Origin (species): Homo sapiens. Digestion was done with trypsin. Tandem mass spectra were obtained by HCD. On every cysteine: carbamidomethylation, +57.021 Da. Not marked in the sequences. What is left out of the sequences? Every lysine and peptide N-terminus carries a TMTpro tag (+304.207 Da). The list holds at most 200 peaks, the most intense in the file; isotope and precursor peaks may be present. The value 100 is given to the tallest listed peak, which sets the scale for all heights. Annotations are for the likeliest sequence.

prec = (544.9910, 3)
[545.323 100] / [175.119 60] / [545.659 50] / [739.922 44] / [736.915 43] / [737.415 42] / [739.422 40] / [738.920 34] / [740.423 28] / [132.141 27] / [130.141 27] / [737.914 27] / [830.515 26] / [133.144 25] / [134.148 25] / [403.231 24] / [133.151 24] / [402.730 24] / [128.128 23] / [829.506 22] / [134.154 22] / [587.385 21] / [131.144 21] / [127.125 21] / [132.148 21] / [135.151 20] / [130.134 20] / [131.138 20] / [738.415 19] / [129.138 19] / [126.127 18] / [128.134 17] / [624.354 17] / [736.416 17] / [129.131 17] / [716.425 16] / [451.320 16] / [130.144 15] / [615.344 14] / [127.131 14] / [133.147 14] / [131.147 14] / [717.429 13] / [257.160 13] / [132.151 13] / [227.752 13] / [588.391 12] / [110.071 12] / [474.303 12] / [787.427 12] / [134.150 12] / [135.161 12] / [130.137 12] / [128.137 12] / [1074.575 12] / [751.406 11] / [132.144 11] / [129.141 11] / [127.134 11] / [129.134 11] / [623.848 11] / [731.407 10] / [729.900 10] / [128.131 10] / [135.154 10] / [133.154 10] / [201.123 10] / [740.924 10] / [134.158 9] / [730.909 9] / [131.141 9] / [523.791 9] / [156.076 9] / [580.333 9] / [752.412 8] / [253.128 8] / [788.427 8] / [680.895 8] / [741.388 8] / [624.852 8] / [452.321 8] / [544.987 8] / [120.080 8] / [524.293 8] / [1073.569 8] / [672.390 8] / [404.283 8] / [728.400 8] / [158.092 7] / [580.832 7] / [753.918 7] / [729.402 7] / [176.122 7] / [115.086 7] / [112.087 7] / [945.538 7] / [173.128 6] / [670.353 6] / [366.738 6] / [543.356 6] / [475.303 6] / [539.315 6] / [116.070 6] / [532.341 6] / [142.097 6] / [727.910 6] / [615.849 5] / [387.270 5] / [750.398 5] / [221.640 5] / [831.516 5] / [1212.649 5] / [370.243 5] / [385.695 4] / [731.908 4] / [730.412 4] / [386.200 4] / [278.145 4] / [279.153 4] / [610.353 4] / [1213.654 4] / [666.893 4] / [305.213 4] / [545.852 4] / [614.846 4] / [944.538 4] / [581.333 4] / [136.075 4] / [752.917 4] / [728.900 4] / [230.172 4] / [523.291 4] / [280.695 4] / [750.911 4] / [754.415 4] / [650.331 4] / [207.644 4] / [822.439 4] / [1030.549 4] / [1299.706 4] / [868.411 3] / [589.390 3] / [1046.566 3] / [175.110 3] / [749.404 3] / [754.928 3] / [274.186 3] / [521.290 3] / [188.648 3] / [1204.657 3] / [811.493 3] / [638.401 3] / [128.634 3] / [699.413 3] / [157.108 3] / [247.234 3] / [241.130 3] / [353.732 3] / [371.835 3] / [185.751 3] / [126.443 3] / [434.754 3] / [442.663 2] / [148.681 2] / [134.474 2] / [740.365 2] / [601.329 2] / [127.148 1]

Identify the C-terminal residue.
R, that is, arginine.

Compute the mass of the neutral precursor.
1631.951 Da, from (m/z − 1.00728) × 3.

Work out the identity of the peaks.
R-NH3 immonium 112.087
tag reporter 126.127
tag reporter 127.125
tag reporter 127.131
tag reporter 127.134
tag reporter 128.128
tag reporter 128.131
tag reporter 128.134
tag reporter 128.137
tag reporter 129.131
tag reporter 129.134
tag reporter 129.138
tag reporter 129.141
tag reporter 130.134
tag reporter 130.137
tag reporter 130.141
tag reporter 130.144
tag reporter 131.138
tag reporter 131.141
tag reporter 131.144
tag reporter 131.147
tag reporter 132.141
tag reporter 132.144
tag reporter 132.148
tag reporter 132.151
tag reporter 133.144
tag reporter 133.147
tag reporter 133.151
tag reporter 133.154
tag reporter 134.148
tag reporter 134.150
tag reporter 134.154
tag reporter 134.158
tag reporter 135.151
tag reporter 135.154
tag reporter 135.161
y(1)-H2O 157.108
y(1)-NH3 158.092
y(1) 175.119
y(1) iso1 176.122
y(2)-NH3 257.160
y(2) 274.186
b(2)^2 280.695
cleaved tag 305.213
y(3)-NH3 370.243
y(3) 387.270
b(4)^2 402.730
b(4)^2 iso1 403.231
b(1) 404.283
y(4) 474.303
y(4) iso1 475.303
b(6)^2 523.791
b(6)^2 iso1 524.293
p-NH3^3 539.315
b(2)-NH3 543.356
p^3 544.987
b(7)^2 580.333
b(7)^2 iso1 580.832
b(7)^2 iso2 581.333
y(5) 587.385
y(5) iso1 588.391
y(5) iso2 589.390
b(8)-H2O^2 614.846
y(10)^2 615.344
y(10)^2 iso1 615.849
b(8)^2 623.848
b(3)-NH3 672.390
y(6)-NH3 699.413
y(6) 716.425
y(6) iso1 717.429
b(4)-NH3 787.427
b(4)-NH3 iso1 788.427
y(7)-H2O 811.493
y(7) 829.506
y(8) 944.538
b(6) 1046.566
y(9) 1073.569
y(10)-NH3 1212.649
y(10)-NH3 iso1 1213.654

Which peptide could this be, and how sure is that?
VREDLELSLVR
ID confidence: confident

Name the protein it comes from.
Arf-GAP with coiled-coil, ANK repeat and PH domain-containing protein 3 (ACAP3, Q96P50), residues 128 to 138.